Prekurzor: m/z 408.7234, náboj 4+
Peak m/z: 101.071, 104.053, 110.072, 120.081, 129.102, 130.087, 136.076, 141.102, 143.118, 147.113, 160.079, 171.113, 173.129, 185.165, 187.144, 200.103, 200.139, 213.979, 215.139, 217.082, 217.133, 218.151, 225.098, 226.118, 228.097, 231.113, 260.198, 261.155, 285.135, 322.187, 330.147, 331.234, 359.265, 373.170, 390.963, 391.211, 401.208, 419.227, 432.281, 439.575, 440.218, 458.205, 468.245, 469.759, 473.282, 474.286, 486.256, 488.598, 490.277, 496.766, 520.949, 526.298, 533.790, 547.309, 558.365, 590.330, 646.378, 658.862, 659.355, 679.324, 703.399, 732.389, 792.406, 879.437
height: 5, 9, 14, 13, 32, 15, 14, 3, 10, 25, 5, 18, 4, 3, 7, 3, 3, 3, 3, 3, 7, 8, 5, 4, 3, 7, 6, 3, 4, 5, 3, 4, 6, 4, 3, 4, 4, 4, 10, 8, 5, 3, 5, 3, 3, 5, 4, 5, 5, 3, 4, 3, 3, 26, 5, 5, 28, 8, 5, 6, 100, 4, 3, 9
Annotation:
101.071  immonium Q
110.072  immonium H
120.081  immonium F
129.102  y1-H2O
130.087  y1-NH3
136.076  immonium Y
141.102  a2
147.113  y1
261.155  y2
390.963  y13^4+
391.211  y13^4+ 13C
419.227  y4
439.575  y11^3+
469.759  y8^2+
473.282  b8-H2O^2+
488.598  y12^3+
520.949  y13^3+
526.298  y9^2+
590.330  y10^2+
658.862  y11^2+
732.389  y12^2+
Interpretation: APFHQLRISYGTNK, probability 99%
PTMs: none
Formula: C74H114N22O20
Calculated mass: 1630.8580 Da
Error: +4.0 ppm
Cleavages seen: 9 of 13
Protein: SWI/SNF-related matrix-associated actin-dependent regulator of chromatin subfamily A member 5 (Smarca5, Q91ZW3)
Location: 929-942
Organism: Mus musculus
Precursor neutral mass: 1630.864 Da
Stretches of unproven order: R7-Y10, G11-T12
Probably mixed in: LGVDTIAK/2 at m/z 408.75, with b2 171.113, y2 218.151, y3 331.234, y4 432.281, b5 486.256, y5 547.309, y6 646.378, y7 703.399

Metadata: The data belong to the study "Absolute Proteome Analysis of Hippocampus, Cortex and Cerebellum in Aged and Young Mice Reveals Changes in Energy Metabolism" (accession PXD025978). Source organism: Mus musculus. Experimental condition: strain: C57BL/10J; extract: SDS lysate, MED FASP LysC and trypsin digest. The proteins were cleaved with trypsin. Fragmentation was carried out by HCD, with Q Exactive HF as the instrument.